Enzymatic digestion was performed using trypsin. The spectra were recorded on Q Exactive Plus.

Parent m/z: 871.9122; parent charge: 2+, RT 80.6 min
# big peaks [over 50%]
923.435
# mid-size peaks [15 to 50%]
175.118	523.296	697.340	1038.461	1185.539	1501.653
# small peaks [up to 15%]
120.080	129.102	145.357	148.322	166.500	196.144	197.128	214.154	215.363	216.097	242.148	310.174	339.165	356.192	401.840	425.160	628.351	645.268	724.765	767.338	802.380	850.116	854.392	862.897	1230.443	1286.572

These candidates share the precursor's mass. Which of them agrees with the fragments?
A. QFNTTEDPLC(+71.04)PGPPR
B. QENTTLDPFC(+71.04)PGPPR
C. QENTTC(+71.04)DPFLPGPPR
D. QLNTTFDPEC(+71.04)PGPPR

D, i.e. QLNTTFDPEC(+71.04)PGPPR. The b and y ion matches total 3 for A, 3 for B, 2 for C and 10 for D.

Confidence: 0.90
Peak assignments:
175.118  y1
523.296  y5
697.340  y6
923.435  y8
1038.461  y9
1185.539  y10
1286.572  y11
1501.653  y13
242.148  b2
356.192  b3
339.165  b3-NH3
802.380  b7-H2O
214.154  a2
862.897  parent-H2O++
216.097  int NT
120.080  Imm-F